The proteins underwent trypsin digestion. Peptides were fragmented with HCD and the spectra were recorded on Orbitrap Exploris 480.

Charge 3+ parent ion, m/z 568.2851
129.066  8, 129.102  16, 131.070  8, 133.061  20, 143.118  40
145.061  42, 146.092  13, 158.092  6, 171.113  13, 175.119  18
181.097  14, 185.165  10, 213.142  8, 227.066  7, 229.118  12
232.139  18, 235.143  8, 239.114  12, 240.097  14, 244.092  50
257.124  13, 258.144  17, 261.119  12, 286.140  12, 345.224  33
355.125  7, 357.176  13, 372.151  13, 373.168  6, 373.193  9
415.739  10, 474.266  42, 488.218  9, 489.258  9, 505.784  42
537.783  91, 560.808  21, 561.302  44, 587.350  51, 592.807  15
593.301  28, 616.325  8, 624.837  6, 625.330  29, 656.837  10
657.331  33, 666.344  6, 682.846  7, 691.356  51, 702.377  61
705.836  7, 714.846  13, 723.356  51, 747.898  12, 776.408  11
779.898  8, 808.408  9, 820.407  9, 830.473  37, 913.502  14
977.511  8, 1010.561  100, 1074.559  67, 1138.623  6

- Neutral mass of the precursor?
  1701.833 Da, which is the difference m/z − 1.00728 multiplied by 3.

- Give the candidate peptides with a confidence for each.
  1) SGLDQQPM[Oxidation]KDIELGR | 0.99

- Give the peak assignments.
  143.118 (internal GL-28) | 145.061 (b2) | 158.092 (y1-17) | 171.113 (internal GL) | 175.119 (y1) | 229.118 (internal LD) | 232.139 (y2) | 244.092 (internal DQ) | 257.124 (internal QQ) | 258.144 (b3) | 286.140 (internal GLD) | 345.224 (y3) | 357.176 (internal LDQ) | 372.151 (internal DQQ) | 373.168 (b4) | 415.739 (y7^2) | 474.266 (y4) | 488.218 (internal PM[Oxidation]KD) | 489.258 (y8^2) | 505.784 (y9-64^2) | 537.783 (y9^2) | 587.350 (y5) | 592.807 (y10-18^2) | 593.301 (y10-17^2) | 656.837 (y11-18^2) | 657.331 (y11-17^2) | 691.356 (y12-64^2) | 702.377 (y6) | 714.846 (y12-17^2) | 723.356 (y12^2) | 747.898 (y13-64^2) | 776.408 (y14-64^2) | 779.898 (y13^2) | 808.408 (y14^2) | 830.473 (y7) | 977.511 (y8) | 1010.561 (y9-64) | 1074.559 (y9) | 1138.623 (y10-64)

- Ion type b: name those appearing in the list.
  b2, b3 and b4.

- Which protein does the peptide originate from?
  Sugar phosphate transporter domain-containing protein (AXG93_1962s1070, A0A176WDI1), residues 608 to 622 (other genes whose proteins hold it: 1).

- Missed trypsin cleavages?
  No cut occurred after K9, so the count is 1.

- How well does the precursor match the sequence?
  Since the calculated m/z is 568.2858, the error works out to -1.2 ppm.